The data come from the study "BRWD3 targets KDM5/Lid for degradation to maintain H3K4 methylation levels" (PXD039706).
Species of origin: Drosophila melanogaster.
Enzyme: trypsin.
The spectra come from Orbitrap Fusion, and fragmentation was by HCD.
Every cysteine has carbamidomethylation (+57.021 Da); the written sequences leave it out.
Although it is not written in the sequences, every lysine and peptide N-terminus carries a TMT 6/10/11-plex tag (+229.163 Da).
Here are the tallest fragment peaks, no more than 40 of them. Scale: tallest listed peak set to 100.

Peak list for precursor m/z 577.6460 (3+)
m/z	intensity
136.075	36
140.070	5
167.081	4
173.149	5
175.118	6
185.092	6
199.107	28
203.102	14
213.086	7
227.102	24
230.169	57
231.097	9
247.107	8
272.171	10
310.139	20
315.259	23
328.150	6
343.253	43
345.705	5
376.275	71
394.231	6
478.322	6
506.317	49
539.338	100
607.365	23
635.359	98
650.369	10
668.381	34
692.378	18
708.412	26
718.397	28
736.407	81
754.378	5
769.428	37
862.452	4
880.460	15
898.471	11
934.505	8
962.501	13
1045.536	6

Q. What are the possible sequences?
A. IYETPETEYK
How sure: 99%

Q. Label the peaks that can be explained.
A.
539.338  y2
635.359  b3
736.407  b4
376.275  y1
230.169  intact tag
506.317  b2
343.253  b1
769.428  y4
136.075  Imm-Y
668.381  y3
718.397  b4-H2O
199.107  int TP
708.412  a4
227.102  int PE
607.365  a3
315.259  a1
310.139  int ETP-H2O
880.460  y5-H2O
203.102  int ET-CO
962.501  b6
898.471  y5
650.369  y3-H2O
231.097  int ET
934.505  a6
213.086  int ET-H2O
478.322  a2
328.150  int ETP
1045.536  b7-H2O

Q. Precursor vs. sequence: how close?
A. The deviation from the calculated m/z of 577.6466 is -1.1 ppm.